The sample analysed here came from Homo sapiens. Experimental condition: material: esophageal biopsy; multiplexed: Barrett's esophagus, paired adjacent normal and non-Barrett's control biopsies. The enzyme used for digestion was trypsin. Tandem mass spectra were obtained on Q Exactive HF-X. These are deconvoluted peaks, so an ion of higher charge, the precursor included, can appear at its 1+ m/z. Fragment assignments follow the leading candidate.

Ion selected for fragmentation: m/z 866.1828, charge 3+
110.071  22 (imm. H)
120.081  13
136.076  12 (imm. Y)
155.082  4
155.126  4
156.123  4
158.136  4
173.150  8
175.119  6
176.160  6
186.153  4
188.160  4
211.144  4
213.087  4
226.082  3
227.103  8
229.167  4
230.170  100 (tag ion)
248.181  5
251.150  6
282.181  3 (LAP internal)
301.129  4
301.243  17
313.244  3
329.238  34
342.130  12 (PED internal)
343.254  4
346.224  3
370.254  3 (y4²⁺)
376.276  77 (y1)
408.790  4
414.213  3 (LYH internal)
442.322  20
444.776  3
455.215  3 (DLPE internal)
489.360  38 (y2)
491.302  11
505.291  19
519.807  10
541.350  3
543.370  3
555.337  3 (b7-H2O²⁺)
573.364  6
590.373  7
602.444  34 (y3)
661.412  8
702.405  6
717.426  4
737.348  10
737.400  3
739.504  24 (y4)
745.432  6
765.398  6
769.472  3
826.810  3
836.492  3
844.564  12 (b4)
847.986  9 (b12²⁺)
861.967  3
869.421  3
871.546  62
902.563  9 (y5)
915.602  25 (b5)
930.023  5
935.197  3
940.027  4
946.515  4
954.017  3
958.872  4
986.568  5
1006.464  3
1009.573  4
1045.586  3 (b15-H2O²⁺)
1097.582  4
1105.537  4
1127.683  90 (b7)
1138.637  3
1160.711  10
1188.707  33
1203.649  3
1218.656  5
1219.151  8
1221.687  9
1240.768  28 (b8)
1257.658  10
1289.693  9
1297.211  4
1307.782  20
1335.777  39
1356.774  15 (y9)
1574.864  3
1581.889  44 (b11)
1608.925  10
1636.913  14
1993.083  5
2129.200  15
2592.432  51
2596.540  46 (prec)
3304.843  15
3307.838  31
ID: (tmt)-SK(tmt)GLAPDLPEDLYHLIK(tmt), probability 99%
Formula: C112[13C]12H201N24[15N]3O32 | Error: +0.8 ppm | Explained intensity: 47% | Bond coverage: 10 of 16 | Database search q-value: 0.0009 | Taxon: Homo sapiens | Neutral mass: 2595.527 Da